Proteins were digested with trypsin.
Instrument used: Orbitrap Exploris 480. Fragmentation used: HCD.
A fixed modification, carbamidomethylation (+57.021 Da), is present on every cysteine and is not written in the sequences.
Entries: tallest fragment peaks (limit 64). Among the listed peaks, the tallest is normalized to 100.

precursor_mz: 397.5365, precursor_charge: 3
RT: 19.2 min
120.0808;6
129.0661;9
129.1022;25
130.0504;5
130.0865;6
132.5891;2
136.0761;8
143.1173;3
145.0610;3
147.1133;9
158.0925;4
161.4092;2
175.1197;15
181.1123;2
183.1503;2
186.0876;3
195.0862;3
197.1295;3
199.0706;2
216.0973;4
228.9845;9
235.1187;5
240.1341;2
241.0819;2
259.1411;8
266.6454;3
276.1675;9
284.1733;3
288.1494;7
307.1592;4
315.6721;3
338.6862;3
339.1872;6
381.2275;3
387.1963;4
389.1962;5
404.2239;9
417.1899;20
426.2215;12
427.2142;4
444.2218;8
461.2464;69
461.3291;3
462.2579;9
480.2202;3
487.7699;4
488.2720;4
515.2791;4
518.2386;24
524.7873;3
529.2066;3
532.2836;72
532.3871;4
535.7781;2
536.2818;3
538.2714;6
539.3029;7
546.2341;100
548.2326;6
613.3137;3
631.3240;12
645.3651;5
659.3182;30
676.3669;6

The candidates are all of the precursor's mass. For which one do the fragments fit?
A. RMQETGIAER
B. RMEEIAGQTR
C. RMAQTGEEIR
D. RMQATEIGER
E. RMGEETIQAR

The peptide is RMEEIAGQTR (B).

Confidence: 99%
Fragment annotation:
m/z 129.0661: AG internal
m/z 158.0925: y(1)-NH3
m/z 175.1197: y(1)
m/z 186.0876: GQ internal
m/z 259.1411: y(2)-NH3
m/z 266.6454: y(5)++
m/z 276.1675: y(2)
m/z 288.1494: b(2)
m/z 387.1963: y(3)-NH3
m/z 389.1962: a(3)
m/z 404.2239: y(3)
m/z 417.1899: b(3)
m/z 444.2218: y(4)-NH3
m/z 461.2464: y(4)
m/z 518.2386: a(4)
m/z 529.2066: b(4)-NH3
m/z 532.2836: y(5)
m/z 546.2341: b(4)
m/z 631.3240: a(5)
m/z 645.3651: y(6)
m/z 659.3182: b(5)